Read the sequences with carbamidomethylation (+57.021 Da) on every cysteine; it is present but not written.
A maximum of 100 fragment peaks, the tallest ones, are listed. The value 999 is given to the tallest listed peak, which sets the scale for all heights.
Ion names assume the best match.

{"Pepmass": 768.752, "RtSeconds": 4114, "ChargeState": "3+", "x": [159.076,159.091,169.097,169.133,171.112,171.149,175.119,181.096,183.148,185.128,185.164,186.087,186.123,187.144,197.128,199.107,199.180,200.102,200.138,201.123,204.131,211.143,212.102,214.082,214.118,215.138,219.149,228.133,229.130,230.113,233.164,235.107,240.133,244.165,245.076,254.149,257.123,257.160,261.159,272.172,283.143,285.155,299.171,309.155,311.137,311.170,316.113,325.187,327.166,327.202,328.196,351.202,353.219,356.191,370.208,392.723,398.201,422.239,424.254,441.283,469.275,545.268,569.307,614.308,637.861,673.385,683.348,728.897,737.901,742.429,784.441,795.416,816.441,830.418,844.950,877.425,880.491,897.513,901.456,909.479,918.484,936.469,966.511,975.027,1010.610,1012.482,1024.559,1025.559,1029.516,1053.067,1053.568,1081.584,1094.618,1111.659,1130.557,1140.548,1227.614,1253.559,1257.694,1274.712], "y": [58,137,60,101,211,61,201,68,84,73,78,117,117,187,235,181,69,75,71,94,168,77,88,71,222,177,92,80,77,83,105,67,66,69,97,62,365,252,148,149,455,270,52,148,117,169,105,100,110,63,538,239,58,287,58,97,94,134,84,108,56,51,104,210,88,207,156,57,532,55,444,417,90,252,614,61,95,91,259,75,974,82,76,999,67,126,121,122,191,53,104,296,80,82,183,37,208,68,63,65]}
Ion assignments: 175.119 = y1 | 272.172 = y2 | 784.441 = y7 | 392.723 = y7^2 | 1010.610 = y9 | 1111.659 = y10 | 1274.712 = y11 | 637.861 = y11^2 | 673.385 = y12^2 | 737.901 = y13^2 | 795.416 = y14^2 | 844.950 = y15^2 | 918.484 = y16^2 | 975.027 = y17^2 | 1024.559 = y18^2 | 1053.067 = y19^2 | 1081.584 = y20^2 | 200.102 = b3 | 257.123 = b4 | 356.191 = b5 | 469.275 = b6 | 880.491 = y8-NH3 | 1094.618 = y10-NH3 | 1257.694 = y11-NH3 | 728.897 = y13-H2O^2 | 909.479 = y16-H2O^2 | 966.511 = y17-NH3^2 | 229.130 = a4 | 328.196 = a5 | 441.283 = a6 | 183.148 = internal LP-CO | 186.087 = internal AGG | 187.144 = internal TL-CO | 197.128 = internal TL-H2O | 211.143 = internal LP | 214.118 = internal GGV | 215.138 = internal TL | 233.164 = internal LF-CO | 235.107 = internal AY | 245.076 = internal DE | 261.159 = internal LF | 285.155 = internal AGGV | 316.113 = internal DEA | 327.202 = internal GGVL | 1053.568 = y19^2+i
Proposed peptide: AAGGVLFVDEAYTLLPSTARPR (confidence 99%)
Mods: none
Chemical formula: C104H166N28O31
Calculated mass: 2303.2274 Da
Cleavages seen: 15 of 21
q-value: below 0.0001
From protein: AAA+ ATPase domain-containing protein (PTTT1_LOCUS62, A0A8J9X0E9)
Residues: 180-201
Organism: Phaeodactylum tricornutum
Observed mass: 2303.234 Da
Order not shown by the fragments: P16-R20

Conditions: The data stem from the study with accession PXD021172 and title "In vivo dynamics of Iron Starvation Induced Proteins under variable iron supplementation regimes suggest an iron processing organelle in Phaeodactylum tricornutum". This sample is of Phaeodactylum tricornutum origin. Proteolytic enzyme: trypsin. The instrument used was Q Exactive Plus.